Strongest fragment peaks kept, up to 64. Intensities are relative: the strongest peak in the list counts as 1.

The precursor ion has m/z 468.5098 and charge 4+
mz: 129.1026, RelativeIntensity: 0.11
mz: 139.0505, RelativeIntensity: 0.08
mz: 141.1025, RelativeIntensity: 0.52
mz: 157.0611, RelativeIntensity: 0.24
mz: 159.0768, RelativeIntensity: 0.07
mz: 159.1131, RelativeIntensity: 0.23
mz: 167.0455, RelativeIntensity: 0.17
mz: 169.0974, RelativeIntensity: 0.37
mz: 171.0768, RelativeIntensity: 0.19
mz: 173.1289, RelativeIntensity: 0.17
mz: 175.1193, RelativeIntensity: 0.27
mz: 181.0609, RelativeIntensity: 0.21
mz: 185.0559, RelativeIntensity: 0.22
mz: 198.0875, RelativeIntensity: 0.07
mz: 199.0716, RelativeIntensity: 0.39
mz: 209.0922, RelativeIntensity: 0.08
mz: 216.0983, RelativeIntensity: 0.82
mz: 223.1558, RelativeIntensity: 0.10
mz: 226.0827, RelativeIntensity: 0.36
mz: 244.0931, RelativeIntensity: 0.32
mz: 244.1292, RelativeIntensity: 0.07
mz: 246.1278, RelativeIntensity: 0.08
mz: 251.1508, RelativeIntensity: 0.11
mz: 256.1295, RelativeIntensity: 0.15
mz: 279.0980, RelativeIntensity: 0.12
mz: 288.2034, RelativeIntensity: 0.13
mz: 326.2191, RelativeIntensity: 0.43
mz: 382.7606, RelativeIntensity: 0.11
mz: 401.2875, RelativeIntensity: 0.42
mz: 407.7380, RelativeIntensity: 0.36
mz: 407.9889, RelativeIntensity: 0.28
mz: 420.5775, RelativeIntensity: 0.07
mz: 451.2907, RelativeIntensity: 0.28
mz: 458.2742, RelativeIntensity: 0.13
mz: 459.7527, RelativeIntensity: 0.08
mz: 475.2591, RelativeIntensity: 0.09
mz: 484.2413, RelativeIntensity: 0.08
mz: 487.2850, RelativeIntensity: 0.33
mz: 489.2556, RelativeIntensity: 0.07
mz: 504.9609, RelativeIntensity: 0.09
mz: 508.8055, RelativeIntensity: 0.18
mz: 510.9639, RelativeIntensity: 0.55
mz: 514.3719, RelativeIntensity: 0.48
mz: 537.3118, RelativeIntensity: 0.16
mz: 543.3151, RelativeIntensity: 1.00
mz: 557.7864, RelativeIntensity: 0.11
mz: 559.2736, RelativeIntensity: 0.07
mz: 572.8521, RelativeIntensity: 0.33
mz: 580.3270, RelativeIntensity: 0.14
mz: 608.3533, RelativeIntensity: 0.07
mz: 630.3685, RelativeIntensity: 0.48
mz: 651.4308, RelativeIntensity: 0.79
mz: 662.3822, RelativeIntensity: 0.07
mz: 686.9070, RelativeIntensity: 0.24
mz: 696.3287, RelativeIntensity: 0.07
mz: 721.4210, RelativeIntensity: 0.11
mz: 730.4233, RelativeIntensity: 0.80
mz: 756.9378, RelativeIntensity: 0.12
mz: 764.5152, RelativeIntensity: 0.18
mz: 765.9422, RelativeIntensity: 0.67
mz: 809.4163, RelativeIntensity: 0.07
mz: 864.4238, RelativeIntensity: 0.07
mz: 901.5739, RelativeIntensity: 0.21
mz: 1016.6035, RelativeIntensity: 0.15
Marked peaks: y14^3 at 543.3151, a2 at 216.0983, y12^2 at 730.4233, y5 at 651.4308, y13^2 at 765.9422, y13^3 at 510.9639, int PA-CO at 141.1025, y10^2 at 630.3685, y4 at 514.3719, y5^2 at 326.2191, y3 at 401.2875, int PA at 169.0974, b2-H2O at 226.0827, y14^4 at 407.7380, y9^2 at 572.8521, y12^3 at 487.2850, b2 at 244.0931, y14^4 13C at 407.9889, y7^2 at 451.2907, y1 at 175.1193, y11^2 at 686.9070, y7 at 901.5739, y8^2 at 508.8055, y6 at 764.5152, int PAS at 256.1295, y8 at 1016.6035, y11^3 at 458.2742, y2 at 288.2034, y13-H2O^2 at 756.9378, y6^2 at 382.7606, int HI at 251.1508, y12-H2O^2 at 721.4210, int HI-CO at 223.1558, int PASLD at 484.2413, int AS at 159.0768, int DK at 244.1292, y10^3 at 420.5775
Putative peptide: NEPASLDKDHIHILLR
Estimated confidence: 0.99
Formula: C82H135N25O25 | Calculated monoisotopic mass: 1870.0061 Da | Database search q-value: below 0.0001 | Residues the ladder does not order: N1-E2

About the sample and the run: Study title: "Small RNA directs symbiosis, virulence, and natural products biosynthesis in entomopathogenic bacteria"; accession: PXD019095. This sample is of Photorhabdus laumondii origin. Enzyme used for proteolysis: trypsin. Measured on Q Exactive.